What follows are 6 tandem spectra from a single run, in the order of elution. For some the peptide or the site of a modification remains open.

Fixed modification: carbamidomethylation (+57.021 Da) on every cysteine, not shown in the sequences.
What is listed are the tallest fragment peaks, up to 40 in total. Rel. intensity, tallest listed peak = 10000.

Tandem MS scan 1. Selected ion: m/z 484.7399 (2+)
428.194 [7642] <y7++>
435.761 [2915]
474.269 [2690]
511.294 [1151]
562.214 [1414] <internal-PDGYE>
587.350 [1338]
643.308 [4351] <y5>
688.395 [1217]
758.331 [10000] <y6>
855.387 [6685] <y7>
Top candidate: LPDGYEFK
Match confidence: leaning
Close rivals: none close

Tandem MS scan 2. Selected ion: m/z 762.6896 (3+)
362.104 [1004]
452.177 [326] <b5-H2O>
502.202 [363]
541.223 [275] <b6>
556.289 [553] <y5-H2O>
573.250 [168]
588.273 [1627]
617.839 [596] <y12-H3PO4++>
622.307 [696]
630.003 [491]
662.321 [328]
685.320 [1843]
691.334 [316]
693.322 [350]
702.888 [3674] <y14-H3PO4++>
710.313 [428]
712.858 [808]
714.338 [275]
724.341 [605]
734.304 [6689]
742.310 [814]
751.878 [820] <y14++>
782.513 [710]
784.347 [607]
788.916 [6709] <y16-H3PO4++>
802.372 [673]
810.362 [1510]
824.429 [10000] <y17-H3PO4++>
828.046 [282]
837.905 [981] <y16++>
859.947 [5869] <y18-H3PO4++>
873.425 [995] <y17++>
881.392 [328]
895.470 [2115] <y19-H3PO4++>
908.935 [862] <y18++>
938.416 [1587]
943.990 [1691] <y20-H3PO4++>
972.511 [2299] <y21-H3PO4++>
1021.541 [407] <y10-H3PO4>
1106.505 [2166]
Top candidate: DEGPAAAGDGLGRPLGPT(ph)PSQSR
Match confidence: doubtful
Close rivals: DEGPAAAGDGLGRPLGPTPS(ph)QSR (doubtful); DEGPAAAGDGLGRPLGPTPSQS(ph)R (doubtful)
Positional isomers that this scan does not fully resolve.

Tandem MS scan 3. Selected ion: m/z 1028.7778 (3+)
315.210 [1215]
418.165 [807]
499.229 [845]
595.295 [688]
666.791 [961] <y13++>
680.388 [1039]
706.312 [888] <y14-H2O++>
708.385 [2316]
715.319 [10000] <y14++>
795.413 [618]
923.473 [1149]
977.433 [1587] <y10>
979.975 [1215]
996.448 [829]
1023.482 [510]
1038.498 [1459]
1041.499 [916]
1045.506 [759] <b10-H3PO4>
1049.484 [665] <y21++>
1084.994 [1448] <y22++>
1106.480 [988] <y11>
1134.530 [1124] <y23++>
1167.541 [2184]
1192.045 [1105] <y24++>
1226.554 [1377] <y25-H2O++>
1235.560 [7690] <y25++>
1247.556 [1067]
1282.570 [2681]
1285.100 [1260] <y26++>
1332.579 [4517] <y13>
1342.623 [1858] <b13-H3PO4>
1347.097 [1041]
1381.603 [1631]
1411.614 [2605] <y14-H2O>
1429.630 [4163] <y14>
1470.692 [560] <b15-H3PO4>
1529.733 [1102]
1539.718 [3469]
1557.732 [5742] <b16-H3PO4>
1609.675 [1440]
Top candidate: SS(ph)FNVSDVARPEAAGSPPEEGGCTEGTPAK
Match confidence: tentative
Close rivals: S(ph)SFNVSDVARPEAAGSPPEEGGCTEGTPAK (tentative)
Positional isomers that this scan does not fully resolve.

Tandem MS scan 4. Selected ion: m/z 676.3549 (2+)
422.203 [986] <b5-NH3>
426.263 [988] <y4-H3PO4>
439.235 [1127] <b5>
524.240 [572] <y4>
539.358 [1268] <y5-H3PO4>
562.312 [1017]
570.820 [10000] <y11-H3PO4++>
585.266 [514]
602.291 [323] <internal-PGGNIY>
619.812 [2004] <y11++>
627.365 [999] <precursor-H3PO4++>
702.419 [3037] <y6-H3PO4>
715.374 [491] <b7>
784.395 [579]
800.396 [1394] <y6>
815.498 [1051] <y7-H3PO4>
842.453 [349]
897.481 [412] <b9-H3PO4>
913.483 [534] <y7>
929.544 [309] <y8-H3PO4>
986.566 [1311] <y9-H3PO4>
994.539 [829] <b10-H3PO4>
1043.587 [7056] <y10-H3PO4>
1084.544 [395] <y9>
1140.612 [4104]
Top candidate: IPGGNIYIS(ph)PLK
Match confidence: confident
Close rivals: none close
Molecular formula: C60H99N14O19P; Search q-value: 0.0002

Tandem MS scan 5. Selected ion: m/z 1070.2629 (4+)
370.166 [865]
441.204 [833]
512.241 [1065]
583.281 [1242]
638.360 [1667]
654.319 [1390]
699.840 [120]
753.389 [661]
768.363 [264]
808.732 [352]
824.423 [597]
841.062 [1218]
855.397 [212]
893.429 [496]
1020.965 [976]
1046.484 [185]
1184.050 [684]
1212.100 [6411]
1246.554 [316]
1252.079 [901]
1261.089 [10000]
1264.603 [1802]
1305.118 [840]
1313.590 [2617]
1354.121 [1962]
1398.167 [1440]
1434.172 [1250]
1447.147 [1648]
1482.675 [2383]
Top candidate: not identified

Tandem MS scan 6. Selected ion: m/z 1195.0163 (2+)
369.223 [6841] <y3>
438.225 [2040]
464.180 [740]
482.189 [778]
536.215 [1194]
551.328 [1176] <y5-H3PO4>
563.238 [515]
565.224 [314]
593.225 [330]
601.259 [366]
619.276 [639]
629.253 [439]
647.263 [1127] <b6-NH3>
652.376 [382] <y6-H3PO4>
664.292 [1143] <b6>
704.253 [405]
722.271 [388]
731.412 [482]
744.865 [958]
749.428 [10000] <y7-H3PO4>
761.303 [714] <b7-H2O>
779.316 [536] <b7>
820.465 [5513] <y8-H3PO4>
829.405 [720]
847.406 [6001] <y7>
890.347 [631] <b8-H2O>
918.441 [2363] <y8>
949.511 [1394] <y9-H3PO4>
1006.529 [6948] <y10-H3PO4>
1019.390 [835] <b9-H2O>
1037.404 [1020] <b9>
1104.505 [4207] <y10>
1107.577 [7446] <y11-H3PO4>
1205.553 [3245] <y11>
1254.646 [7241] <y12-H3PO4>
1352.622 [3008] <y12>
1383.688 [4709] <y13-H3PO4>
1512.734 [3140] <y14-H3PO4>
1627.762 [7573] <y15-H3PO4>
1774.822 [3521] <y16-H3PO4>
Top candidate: TDVSNFDEEFTGEAPTLS(ph)PPR
Match confidence: confident
Close rivals: none close
Molecular formula: C100H150N25O41P; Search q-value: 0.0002

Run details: Taxon: Homo sapiens. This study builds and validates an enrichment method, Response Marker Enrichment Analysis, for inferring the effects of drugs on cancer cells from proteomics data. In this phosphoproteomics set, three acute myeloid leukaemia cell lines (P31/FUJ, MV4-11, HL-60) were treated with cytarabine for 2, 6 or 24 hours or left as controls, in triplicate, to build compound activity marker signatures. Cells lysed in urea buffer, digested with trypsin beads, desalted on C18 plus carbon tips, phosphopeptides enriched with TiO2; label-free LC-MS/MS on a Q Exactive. Recorded for this sample: strain: P31/FUJ; material: acute myeloid leukaemia cell line cells; health: acute myeloid leukaemia; treatment: cytarabine; dose: 2 µM; time: 2 h; extract: phosphopeptide enrichment (TiO2). Digestion: trypsin. Instrument: Q Exactive.